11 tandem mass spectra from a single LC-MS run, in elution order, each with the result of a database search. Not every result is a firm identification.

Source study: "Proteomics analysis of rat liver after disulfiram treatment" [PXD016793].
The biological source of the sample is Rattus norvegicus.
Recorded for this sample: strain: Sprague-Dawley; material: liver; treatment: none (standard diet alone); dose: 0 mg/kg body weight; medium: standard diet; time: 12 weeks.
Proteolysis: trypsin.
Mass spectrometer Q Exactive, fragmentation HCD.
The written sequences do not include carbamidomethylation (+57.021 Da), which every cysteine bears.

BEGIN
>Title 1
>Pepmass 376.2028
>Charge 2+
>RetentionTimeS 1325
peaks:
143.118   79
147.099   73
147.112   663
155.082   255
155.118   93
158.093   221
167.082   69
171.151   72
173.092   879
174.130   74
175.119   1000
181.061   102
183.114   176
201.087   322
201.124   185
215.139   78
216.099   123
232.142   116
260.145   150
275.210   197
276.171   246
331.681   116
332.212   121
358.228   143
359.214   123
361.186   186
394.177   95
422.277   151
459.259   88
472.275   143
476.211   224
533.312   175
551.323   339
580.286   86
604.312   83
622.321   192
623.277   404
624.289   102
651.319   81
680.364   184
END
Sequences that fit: unassigned

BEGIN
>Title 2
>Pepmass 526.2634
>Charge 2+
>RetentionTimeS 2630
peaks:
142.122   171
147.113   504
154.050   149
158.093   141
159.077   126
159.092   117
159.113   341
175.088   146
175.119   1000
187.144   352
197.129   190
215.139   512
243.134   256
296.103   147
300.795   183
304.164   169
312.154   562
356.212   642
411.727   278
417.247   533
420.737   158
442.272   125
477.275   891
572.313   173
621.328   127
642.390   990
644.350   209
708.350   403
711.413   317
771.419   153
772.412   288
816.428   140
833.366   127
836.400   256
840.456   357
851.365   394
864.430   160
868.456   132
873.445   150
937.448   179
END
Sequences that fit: none found

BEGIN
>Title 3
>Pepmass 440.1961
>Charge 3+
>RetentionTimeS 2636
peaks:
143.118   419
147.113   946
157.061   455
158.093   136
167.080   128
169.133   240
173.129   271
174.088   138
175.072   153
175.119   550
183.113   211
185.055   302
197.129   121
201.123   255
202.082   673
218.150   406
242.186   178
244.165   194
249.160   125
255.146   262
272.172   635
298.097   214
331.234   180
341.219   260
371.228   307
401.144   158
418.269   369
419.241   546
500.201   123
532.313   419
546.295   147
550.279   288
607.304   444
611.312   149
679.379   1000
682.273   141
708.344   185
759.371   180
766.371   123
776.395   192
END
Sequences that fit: {"GACHGQTGMFPR": "95%"}
Molecular formula: C54H83N19O16S2
Ions assigned:
175.119 → y1
272.172 → y2
419.241 → y3
550.279 → y4
607.304 → y5
708.344 → y6
158.093 → y1-NH3
255.146 → y2-NH3
Likely also present: SNFNSLAK (2+, m/z 440.73): y1 147.113, b2 202.082, y2 218.150, y3 331.234, y4 418.269, y5 532.313, y6 679.379

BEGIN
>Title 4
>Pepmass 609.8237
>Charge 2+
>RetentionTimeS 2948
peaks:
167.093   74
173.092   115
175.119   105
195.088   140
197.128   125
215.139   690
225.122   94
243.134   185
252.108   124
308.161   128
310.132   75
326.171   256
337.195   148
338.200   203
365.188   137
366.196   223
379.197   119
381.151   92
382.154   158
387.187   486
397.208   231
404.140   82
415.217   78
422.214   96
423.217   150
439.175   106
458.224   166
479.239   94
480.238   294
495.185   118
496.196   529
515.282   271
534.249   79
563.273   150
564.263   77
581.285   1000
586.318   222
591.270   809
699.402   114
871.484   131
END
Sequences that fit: no confident match

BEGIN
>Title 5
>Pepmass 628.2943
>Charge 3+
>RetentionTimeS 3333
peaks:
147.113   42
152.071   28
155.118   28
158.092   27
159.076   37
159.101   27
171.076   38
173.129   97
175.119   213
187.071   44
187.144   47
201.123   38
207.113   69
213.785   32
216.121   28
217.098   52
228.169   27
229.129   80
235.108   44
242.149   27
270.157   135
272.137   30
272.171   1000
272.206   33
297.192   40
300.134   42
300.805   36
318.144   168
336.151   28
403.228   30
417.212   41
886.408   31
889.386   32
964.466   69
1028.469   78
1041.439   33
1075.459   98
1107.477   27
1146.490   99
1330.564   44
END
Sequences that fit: no reliable match

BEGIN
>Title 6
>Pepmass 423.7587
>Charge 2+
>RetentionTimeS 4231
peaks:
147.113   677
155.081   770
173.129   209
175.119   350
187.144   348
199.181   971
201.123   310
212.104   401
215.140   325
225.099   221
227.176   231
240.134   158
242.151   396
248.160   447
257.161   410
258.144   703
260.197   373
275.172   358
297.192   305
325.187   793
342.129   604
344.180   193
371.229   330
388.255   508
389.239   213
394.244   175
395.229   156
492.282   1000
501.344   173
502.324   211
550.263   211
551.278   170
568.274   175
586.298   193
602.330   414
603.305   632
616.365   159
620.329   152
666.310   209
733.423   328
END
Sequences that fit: {"ILQPFTK": "95%"}
Molecular formula: C41H67N9O10
Ions assigned:
147.113 → y1
248.160 → y2
395.229 → y3
492.282 → y4
733.423 → y6
227.176 → b2
602.330 → y5-H2O
199.181 → a2

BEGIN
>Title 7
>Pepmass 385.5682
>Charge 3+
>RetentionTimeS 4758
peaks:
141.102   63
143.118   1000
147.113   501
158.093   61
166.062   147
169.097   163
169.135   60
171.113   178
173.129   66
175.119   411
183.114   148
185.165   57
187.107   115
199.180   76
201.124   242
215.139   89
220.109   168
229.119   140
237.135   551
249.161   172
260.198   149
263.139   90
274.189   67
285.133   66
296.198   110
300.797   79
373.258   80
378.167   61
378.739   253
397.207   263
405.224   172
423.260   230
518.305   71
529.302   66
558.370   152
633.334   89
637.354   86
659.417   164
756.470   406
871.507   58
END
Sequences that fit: not identified
Some peaks fit a peptide that may have been co-isolated: VHPALDVYIK (3+, m/z 385.56): y1 147.113, b2 237.135, y2 260.198, b4 405.224, y3 423.260, b5 518.305, b6 633.334, y5 637.354

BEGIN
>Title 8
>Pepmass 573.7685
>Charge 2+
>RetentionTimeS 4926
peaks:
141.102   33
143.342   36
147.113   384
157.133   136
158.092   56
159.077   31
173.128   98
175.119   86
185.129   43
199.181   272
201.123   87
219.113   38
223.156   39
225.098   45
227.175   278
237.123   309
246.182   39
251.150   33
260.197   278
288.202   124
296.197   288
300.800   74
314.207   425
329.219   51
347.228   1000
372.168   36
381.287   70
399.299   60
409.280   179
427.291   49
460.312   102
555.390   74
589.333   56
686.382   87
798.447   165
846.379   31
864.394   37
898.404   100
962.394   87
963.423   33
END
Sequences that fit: no reliable match

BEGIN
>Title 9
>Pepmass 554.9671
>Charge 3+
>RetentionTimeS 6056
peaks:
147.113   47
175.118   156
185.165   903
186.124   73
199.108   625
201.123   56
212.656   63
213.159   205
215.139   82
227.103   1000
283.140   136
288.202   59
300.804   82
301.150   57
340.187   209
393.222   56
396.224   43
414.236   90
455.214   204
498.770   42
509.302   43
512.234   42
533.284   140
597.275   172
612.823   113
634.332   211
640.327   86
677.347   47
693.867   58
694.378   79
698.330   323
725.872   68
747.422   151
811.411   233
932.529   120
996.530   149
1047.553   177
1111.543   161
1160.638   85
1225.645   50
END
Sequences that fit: unidentified

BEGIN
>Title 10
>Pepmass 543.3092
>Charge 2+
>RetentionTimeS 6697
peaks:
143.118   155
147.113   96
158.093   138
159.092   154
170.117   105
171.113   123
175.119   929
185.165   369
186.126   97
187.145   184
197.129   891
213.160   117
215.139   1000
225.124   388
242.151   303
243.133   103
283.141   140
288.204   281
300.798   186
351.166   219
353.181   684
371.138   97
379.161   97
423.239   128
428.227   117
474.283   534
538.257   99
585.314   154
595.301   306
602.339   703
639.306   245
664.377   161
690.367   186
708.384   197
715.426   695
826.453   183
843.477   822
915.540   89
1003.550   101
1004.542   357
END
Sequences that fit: {"EIQLQWLR": "95%"}
Molecular formula: C50H80N14O13
Ions assigned:
175.119 → y1
288.204 → y2
474.283 → y3
602.339 → y4
715.426 → y5
843.477 → y6
243.133 → b2
158.093 → y1-NH3
585.314 → y4-NH3
826.453 → y6-NH3
225.124 → b2-H2O
353.181 → b3-H2O
595.301 → b5-NH3
215.139 → a2
242.151 → IQ internal
428.227 → LQW internal
159.092 → immonium W

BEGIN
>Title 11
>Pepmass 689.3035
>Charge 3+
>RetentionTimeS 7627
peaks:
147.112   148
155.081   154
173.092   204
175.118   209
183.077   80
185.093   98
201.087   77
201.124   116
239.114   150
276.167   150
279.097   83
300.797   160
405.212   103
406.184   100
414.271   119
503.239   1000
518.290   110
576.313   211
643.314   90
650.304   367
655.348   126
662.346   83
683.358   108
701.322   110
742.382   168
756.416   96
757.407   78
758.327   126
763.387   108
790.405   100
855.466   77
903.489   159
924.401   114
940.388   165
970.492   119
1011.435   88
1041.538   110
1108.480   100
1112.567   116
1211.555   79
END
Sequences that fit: no peptide assigned